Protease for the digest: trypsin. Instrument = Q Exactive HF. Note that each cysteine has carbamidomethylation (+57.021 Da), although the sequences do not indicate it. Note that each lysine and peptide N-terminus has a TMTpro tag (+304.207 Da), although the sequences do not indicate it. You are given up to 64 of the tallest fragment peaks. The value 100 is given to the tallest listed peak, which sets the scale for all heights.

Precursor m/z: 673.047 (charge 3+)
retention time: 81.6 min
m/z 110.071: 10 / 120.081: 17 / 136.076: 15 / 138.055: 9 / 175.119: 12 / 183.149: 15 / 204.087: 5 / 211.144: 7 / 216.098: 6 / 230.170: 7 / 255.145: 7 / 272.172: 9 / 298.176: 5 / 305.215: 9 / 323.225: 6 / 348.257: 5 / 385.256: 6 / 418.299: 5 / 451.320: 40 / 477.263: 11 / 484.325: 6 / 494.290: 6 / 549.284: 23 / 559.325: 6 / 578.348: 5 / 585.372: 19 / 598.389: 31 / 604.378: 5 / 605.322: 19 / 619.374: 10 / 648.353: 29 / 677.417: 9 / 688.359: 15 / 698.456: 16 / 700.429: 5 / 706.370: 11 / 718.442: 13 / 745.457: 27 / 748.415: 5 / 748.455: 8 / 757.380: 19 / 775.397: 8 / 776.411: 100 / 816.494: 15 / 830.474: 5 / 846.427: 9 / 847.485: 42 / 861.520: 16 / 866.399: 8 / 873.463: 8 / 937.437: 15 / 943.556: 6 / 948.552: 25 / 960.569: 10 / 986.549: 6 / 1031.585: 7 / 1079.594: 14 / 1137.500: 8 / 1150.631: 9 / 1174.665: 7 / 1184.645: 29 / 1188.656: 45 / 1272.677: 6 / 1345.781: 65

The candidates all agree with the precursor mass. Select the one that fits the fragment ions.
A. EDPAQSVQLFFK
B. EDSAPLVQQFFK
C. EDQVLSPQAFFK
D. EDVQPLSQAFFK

Select D (EDVQPLSQAFFK).

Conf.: near certain
Annotated peaks: b4 = 776.411, y1 = 451.320, y2 = 598.389, b3 = 648.353, y3 = 745.457, b2 = 549.284, imm F = 120.081, y4 = 816.494, cleaved tag = 305.215, b5 = 873.463, y6 = 1031.585, b6 = 986.549, b9 = 1272.677, internal PLS = 298.176, a4 = 748.415